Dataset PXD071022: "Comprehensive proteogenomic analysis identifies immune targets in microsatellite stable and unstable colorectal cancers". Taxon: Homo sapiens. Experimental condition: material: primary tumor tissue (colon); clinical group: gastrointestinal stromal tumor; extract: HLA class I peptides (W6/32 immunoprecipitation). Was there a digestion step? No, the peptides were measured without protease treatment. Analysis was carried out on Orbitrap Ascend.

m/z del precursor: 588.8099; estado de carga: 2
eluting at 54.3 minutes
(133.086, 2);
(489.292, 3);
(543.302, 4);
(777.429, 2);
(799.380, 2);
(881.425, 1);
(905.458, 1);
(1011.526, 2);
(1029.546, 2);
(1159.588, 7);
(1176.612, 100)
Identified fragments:
  777.429 y6+
  799.380 b6+
  881.425 b7-NH3+
  1011.526 b8+
  1176.612 parent+
Top hit: RQDNERVLF
Reliability: 0.90
Not ruled out: -
PTMs: none
Theoretical neutral mass: 1175.6047 Da
Share of listed intensity explained: 84%
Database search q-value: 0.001
Protein match: Major vault protein (MVP, Q14764)
Residues: 37-45
Taxon: Homo sapiens